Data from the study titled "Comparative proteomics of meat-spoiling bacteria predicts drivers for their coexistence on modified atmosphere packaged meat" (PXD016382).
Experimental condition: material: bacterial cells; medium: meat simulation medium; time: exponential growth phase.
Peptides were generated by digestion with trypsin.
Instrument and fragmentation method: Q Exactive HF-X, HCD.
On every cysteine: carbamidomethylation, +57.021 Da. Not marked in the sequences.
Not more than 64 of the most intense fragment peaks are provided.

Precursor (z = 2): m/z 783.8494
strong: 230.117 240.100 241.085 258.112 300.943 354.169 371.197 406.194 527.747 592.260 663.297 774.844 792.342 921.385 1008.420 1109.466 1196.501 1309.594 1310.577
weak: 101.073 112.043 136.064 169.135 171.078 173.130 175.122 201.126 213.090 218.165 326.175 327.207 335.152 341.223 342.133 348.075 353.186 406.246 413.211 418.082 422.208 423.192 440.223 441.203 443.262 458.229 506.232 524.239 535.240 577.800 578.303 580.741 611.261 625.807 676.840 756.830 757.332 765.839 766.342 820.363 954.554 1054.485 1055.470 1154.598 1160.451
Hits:
1. QELSTSEEAGEACR, probability 99%
Chemical formula: C60H99N19O28S
Calculated mass: 1565.6628 Da
Share of listed intensity explained: 72%
Cleavages seen: 12 of 13
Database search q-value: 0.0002
Protein: Glutathione peroxidase (RAK27_12795, A0AAW9JW64)
Residues whose order the peaks leave open: Q1-E2
Peak assignments:
101.07 → a1
173.13 → internal LS-28
175.12 → y1
201.13 → internal LS
230.12 → a2
240.10 → b2-18
241.09 → b2-17
258.11 → b2
335.15 → y2
353.19 → b3-18
354.17 → b3-17
371.20 → b3
406.19 → y3
440.22 → b4-18
441.20 → b4-17
458.23 → b4
535.24 → y4
592.26 → y5
663.30 → y6
774.84 → p-18^2+
792.34 → y7
921.39 → y8
1008.42 → y9
1109.47 → y10
1196.50 → y11
1309.59 → y12